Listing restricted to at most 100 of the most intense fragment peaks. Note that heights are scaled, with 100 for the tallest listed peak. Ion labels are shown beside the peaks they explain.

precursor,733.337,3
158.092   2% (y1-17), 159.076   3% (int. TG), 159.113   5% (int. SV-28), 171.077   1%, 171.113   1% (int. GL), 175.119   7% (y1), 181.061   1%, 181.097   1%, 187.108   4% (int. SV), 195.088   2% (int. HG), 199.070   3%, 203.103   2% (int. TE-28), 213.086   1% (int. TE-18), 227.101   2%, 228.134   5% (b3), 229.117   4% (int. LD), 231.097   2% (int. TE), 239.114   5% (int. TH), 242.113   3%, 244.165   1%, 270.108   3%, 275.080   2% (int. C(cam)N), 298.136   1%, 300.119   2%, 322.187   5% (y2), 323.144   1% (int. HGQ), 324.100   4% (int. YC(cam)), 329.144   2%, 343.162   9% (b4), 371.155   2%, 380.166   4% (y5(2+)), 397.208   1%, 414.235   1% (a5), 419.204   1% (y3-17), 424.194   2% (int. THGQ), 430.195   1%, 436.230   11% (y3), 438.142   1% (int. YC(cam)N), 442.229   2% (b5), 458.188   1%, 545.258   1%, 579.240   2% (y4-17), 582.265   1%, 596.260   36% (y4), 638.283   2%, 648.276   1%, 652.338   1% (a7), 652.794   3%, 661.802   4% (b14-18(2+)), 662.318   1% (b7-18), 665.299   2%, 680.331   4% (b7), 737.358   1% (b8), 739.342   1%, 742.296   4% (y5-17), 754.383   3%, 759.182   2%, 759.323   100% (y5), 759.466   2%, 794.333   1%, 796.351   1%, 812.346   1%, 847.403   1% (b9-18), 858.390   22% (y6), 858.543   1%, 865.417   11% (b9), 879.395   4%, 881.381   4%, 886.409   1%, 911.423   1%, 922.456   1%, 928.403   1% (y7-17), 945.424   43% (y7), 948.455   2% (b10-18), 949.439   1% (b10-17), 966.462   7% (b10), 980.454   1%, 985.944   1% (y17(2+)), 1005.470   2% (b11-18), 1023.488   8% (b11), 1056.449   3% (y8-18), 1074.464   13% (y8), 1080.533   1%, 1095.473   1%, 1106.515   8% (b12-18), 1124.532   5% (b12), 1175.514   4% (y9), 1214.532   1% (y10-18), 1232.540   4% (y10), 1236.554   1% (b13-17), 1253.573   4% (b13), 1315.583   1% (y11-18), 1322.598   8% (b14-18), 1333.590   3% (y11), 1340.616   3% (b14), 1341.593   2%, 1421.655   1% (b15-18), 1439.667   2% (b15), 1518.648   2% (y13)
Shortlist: {"GGLDVTHGQTGTESVYC(cam)NFR": 0.99}
Protein match: Rap1 GTPase-activating protein 1 (Rap1gap, A2ALS5); Organism: Mus musculus; Neutral mass: 2196.989 Da; Order not shown by the fragments: G1-L3, T6-H7

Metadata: The origin of the sample is Mus musculus. Sample conditions: material: whole brain lysate immunoprecipitate; treatment: anti-Gαo IP, GTPγS; dose: 100 µM nucleotide; extract: gel plug in-gel tryptic digest. Digestion of the proteins employed trypsin. Recorded with HCD fragmentation (instrument: Q Exactive Plus).